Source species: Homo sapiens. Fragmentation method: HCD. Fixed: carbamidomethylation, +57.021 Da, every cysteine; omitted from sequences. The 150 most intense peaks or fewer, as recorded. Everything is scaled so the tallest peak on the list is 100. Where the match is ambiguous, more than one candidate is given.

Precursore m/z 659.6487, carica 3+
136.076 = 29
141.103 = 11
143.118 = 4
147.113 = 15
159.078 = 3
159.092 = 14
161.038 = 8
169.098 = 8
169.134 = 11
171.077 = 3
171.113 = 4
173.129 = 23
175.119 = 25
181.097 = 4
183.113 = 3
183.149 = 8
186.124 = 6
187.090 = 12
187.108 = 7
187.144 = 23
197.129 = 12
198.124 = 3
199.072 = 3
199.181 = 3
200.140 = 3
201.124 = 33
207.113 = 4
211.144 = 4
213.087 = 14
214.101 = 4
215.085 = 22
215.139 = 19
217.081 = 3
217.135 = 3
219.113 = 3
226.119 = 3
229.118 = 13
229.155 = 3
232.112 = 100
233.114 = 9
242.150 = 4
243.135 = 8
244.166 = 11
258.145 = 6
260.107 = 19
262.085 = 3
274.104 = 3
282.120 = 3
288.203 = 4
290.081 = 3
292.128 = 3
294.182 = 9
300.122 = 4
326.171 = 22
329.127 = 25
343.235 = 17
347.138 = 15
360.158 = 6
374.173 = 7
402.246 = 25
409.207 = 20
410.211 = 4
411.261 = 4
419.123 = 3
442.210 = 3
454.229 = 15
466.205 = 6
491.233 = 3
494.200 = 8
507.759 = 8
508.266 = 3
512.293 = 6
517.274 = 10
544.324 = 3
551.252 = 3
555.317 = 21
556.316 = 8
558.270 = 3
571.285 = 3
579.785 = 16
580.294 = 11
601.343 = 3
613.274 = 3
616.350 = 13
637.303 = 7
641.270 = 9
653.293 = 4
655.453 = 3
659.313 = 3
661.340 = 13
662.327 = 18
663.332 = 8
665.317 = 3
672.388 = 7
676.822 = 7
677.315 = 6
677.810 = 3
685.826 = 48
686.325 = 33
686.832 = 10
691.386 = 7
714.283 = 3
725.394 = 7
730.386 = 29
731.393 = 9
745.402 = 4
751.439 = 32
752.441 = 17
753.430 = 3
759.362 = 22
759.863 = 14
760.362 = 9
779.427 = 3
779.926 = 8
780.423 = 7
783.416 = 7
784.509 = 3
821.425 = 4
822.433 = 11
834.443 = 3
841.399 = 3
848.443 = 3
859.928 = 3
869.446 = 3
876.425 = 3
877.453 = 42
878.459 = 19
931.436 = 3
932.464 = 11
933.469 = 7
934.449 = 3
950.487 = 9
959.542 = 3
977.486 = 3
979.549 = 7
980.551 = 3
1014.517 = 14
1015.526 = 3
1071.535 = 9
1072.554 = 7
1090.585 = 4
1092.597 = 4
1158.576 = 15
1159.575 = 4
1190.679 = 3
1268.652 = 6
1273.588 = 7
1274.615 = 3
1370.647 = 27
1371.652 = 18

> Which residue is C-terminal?
Arginine, written R.

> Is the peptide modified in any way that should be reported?
None to report.

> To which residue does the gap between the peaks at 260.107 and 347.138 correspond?
Here the gap is 87.031, a match for serine (S) with its residue mass of 87.032.

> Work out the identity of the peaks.
175.119 y1+ +R, 288.203 y2+ +I, 402.246 y3+ +N, 517.274 y4+ +D, 730.386 y6+ +NV, 877.453 y7+ +F, 1014.517 y8+ +H, 507.759 y8++, 1071.535 y9+ +G, 1158.576 y10+ +S, 579.785 y10++, 1273.588 y11+ +D, 637.303 y11++, 1370.647 y12+ +P, 685.826 y12++, 759.362 y13++ +F, 260.107 b2+ +CV, 347.138 b3+ +S, 676.822 y12-H2O++, 677.315 y12-NH3++, 329.127 b3-H2O+, 442.210 b4-H2O+, 232.112 a2+, 169.098 VS-H2O internal, 173.129 SI-CO internal, 183.113 SI-H2O internal, 187.108 VS internal, 201.124 SI internal, 213.087 PD internal, 282.120 SGH internal, 300.122 PDS internal, 360.158 FPD internal, 494.200 PDSGH internal, 641.270 PDSGHF internal, 233.114 a2+ isotope, 677.810 y12-NH3++ isotope, 686.325 y12++ isotope, 686.832 y12++ 2nd isotope, 731.393 y6+ isotope, 759.863 y13++ isotope, 760.362 y13++ 2nd isotope, 878.459 y7+ isotope, 1015.526 y8+ isotope, 1159.575 y10+ isotope, 1371.652 y12+ isotope

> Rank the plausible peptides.
CVSIFPDSGHFNVDNIR (99%)

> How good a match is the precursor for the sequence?
Compared with the calculated m/z (659.6476), the error amounts to +1.6 ppm.

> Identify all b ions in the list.
b2 and b3.

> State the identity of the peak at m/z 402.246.
For m/z 402.246, the assignment is y3+: the last 3 residues (NIR), charge 1+.